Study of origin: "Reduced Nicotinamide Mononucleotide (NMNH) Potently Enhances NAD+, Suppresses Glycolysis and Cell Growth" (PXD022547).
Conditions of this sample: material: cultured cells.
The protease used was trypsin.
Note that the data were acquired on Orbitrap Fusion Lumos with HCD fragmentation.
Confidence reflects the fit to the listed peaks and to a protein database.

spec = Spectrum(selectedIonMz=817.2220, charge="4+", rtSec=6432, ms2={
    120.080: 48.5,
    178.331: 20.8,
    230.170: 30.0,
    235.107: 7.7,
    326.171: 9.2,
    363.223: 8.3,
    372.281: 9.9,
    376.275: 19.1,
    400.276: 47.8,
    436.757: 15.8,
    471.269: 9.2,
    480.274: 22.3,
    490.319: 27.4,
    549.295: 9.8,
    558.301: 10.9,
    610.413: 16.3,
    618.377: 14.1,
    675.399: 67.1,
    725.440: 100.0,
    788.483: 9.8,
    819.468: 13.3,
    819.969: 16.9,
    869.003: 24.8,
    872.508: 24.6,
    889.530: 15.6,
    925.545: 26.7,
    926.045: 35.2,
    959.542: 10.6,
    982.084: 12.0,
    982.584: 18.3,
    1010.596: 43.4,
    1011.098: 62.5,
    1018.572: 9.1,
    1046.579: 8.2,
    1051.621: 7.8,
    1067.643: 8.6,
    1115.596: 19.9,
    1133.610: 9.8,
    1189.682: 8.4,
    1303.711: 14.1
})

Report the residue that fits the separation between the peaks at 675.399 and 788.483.
The gap is 113.084, which matches leucine or isoleucine (L/I), residue mass 113.084.

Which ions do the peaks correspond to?
immonium F (120.080), cleaved tag (230.170), internal FS (235.107), internal PLD (326.171), a2 (372.281), y1 (376.275), b2 (400.276), y6-NH3(2+) (436.757), y2 (490.319), b4 (610.413), y3 (618.377), y4 (675.399), b5 (725.440), y5 (788.483), y10(2+) (819.468), y10(2+)+i (819.969), y11(2+) (869.003), b6 (872.508), y6 (889.530), y12(2+) (925.545), y12(2+)+i (926.045), b7 (959.542), y13(2+) (982.084), y13(2+)+i (982.584), y14(2+) (1010.596), y14(2+)+i (1011.098), y7 (1018.572), b8 (1046.579), b9-H2O (1115.596), b9 (1133.610), b11 (1303.711)

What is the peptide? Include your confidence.
(+229.16)-GIPLDFSSSLGIIVK(+229.16)DFETIGQNK(+229.16)
Posterior probability: 0.99

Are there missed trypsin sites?
The enzyme failed to cut after K15, giving a count of 1.

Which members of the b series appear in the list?
b2, b4, b5, b6, b7, b8, b9 and b11.

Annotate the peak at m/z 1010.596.
Ion y14(2+) is the peak at m/z 1010.596: the last 14 residues (GIIVKDFETIGQNK), charge 2+.